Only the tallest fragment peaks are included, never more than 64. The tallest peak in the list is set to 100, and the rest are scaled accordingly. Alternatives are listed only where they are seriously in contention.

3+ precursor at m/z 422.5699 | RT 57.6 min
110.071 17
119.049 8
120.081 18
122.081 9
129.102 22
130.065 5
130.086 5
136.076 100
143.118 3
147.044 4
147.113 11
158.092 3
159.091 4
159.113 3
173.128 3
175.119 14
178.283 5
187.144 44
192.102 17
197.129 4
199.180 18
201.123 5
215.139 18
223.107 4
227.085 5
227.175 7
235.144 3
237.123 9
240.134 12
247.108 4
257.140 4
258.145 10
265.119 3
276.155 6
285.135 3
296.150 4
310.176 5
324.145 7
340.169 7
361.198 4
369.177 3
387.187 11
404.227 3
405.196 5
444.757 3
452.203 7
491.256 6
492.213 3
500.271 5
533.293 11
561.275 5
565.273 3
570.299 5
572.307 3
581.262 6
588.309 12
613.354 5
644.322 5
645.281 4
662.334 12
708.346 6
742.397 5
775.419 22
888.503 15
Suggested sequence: YTLLLEKEEK, firm, 99%
Error: -2.8 ppm
Cleavages seen: 8 of 9
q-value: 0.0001
Species: Mus musculus
Order not fixed by the main ion series: Y1-T2
Assignments: 129.102 = y1-H2O; 130.086 = y1-NH3; 136.076 = imm Y; 147.113 = y1; 237.123 = a2; 247.108 = b2-H2O; 258.145 = y2-H2O; 265.119 = b2; 276.155 = y2; 387.187 = y3-H2O; 405.196 = y3; 444.757 = y7++; 500.271 = internal LEKE; 533.293 = y4; 644.322 = y5-H2O; 662.334 = y5; 775.419 = y6; 888.503 = y7

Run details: Material from Mus musculus was analysed. Proximity labelling (BioID with BioSITe peptide enrichment) in mouse fibroblasts maps proteins at the nuclear lamina and lamin-associated domains (LADs). Cells expressing BirA-m6A-tracer with DD-Dam-LMNB1 were grown with or without shield-1 ligand, and compared with LAP2β-BioID and BirA-m6A-tracer-only controls. The sample was digested using trypsin. Instrument: LTQ Orbitrap (fragmentation by HCD).